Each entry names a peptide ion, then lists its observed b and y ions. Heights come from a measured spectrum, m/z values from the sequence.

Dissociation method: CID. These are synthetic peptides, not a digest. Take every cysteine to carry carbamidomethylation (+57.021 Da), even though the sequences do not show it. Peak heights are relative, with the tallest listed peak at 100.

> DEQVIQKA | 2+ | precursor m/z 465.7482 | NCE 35
[218.150, 49] "y2" / [245.077, 39] "b2" / [343.713, 14] "y6(2+)" / [346.208, 37] "y3" /
[373.135, 55] "b3" / [408.235, 5] "y7(2+)" / [421.224, 100] "b7(2+)" / [459.293, 57] "y4" /
[472.204, 55] "b4" / [558.361, 46] "y5" / [585.288, 75] "b5" / [686.420, 56] "y6" /
[713.346, 62] "b6" / [841.441, 5] "b7"

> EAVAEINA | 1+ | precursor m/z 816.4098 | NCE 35
[300.155, 6] "b3" / [317.182, 4] "y3" / [371.193, 4] "b4" / [446.225, 6] "y4" /
[500.235, 41] "b5" / [517.262, 13] "y5" / [613.319, 100] "b6" / [616.330, 12] "y6" /
[687.367, 1] "y7" / [727.362, 37] "b7"

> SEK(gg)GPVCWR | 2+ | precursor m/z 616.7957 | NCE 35
[361.198, 11] "y2" / [459.220, 42] "b3" / [508.758, 100] "y7(2+)" / [516.241, 12] "b4" /
[521.229, 34] "y3" / [573.280, 3] "y8(2+)" / [712.362, 15] "b6" / [717.350, 27] "y5" /
[774.372, 71] "y6" / [872.393, 5] "b7" / [1016.509, 4] "y7" / [1058.472, 4] "b8"

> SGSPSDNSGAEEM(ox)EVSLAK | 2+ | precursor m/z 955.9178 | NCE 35
[331.234, 2] "y3" / [416.178, 2] "b5" / [418.266, 10] "y4" / [517.334, 3] "y5" /
[531.205, 6] "b6" / [561.771, 2] "y10(2+)" / [590.282, 2] "y11(2+)" / [633.798, 2] "y12(2+)" /
[645.247, 6] "b7" / [646.377, 5] "y6" / [690.819, 2] "y13(2+)" / [732.279, 4] "b8" /
[789.301, 2] "b9" / [791.849, 15] "y15(2+)" / [793.412, 14] "y7" / [840.375, 100] "y16(2+)" /
[860.338, 5] "b10" / [883.891, 11] "y17(2+)" / [912.402, 2] "y18(2+)" / [922.455, 19] "y8" /
[989.381, 4] "b11" / [1051.498, 15] "y9" / [1118.423, 4] "b12" / [1122.535, 8] "y10" /
[1179.556, 25] "y11" / [1265.459, 1] "b13" / [1266.588, 19] "y12" / [1380.631, 20] "y13" /
[1394.501, 4] "b14" / [1493.570, 9] "b15" / [1495.658, 7] "y14" / [1580.602, 2] "b16" /
[1582.690, 5] "y15" / [1679.743, 1] "y16" / [1693.686, 3] "b17" / [1764.723, 2] "b18"

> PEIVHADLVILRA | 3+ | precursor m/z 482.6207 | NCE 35
[227.103, 10] "b2" / [236.666, 3] "y4(2+)" / [246.156, 3] "y2" / [286.200, 2] "y5(2+)" /
[288.661, 31] "b5(2+)" / [324.179, 12] "b6(2+)" / [340.187, 6] "b3" / [359.240, 26] "y3" /
[381.693, 100] "b7(2+)" / [438.235, 66] "b8(2+)" / [439.255, 14] "b4" / [472.324, 60] "y4" /
[487.769, 3] "b9(2+)" / [504.303, 12] "y9(2+)" / [544.311, 6] "b10(2+)" / [553.838, 7] "y10(2+)" /
[571.393, 58] "y5" / [576.314, 12] "b5" / [600.853, 2] "b11(2+)" / [610.380, 25] "y11(2+)" /
[647.351, 2] "b6" / [674.901, 32] "y12(2+)" / [678.904, 1] "b12(2+)" / [684.477, 24] "y6" /
[762.378, 10] "b7" / [799.504, 19] "y7" / [870.541, 9] "y8" / [875.462, 12] "b8" /
[974.531, 6] "b9"

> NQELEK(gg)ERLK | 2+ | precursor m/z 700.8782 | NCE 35
[243.109, 37] "b2" / [260.197, 11] "y2" / [372.151, 72] "b3" / [394.243, 4] "y5(2+)" /
[416.298, 60] "y3" / [428.712, 1] "b6(2+)" / [458.764, 3] "y6(2+)" / [485.235, 25] "b4" /
[515.306, 22] "y7(2+)" / [545.341, 51] "y4" / [571.283, 43] "b8(2+)" / [579.828, 61] "y8(2+)" /
[614.278, 28] "b5" / [627.826, 31] "b9(2+)" / [643.857, 100] "y9(2+)" / [787.478, 83] "y5" /
[856.416, 12] "b6" / [916.521, 71] "y6" / [985.458, 19] "b7" / [1029.605, 74] "y7" /
[1141.560, 29] "b8" / [1158.648, 48] "y8" / [1254.644, 22] "b9"